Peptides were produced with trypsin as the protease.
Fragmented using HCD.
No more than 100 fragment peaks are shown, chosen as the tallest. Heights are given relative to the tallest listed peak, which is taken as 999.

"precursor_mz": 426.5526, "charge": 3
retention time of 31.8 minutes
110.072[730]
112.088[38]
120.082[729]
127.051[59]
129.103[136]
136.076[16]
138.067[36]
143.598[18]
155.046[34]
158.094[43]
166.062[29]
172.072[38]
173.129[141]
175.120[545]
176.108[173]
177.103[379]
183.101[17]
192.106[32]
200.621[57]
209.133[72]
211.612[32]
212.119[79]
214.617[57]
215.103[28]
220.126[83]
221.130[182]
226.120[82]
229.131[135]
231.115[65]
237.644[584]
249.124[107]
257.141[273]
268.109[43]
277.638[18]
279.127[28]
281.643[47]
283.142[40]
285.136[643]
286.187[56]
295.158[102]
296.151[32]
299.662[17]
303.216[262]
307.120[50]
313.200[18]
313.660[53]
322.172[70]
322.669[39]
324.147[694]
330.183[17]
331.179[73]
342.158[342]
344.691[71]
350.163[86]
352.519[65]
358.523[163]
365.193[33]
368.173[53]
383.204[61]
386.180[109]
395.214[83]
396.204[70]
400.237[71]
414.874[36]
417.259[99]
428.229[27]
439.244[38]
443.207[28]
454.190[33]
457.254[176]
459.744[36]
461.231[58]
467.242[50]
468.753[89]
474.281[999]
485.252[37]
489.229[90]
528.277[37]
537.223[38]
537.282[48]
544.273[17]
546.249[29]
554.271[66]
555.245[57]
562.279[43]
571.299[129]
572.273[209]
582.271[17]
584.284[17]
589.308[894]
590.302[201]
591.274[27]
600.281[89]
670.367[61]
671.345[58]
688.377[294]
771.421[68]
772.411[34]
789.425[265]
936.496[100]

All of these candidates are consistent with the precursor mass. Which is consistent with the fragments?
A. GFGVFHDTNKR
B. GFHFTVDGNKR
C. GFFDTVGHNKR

GFHFTVDGNKR (B). Match counts for b and y ions: 5 for A, 17 for B and 5 for C.

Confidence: firm
Fragment annotation: 110.07 imm H; 112.09 imm R-NH3; 120.08 imm F; 143.60 y2-NH3++; 158.09 y1-NH3+; 172.07 int(GN); 175.12 y1+; 177.10 a2+; 200.62 y3-NH3++; 209.13 y3++; 215.10 int(VD); 221.13 int(FT-CO); 229.13 y4-NH3++; 231.12 int(FT-H2O); 237.64 y4++; 249.12 int(FT); 257.14 int(FH-CO); 285.14 int(FH); 286.19 y2-NH3+; 295.16 y5++; 303.22 y2+; 324.15 b3-H2O+; 342.16 b3+; 344.69 y6++; 358.52 y9+++; 395.21 y7++; 400.24 y3-NH3+; 417.26 y3+; 457.25 y4-NH3+; 459.74 y8-H2O++; 461.23 a4+; 468.75 y8++; 474.28 y4+; 485.25 int(HFTV); 489.23 b4+; 528.28 y9-H2O++; 537.28 y9++; 571.30 y5-H2O+; 589.31 y5+; 670.37 y6-H2O+; 671.35 y6-NH3+; 688.38 y6+; 771.42 y7-H2O+; 789.43 y7+; 936.50 y8+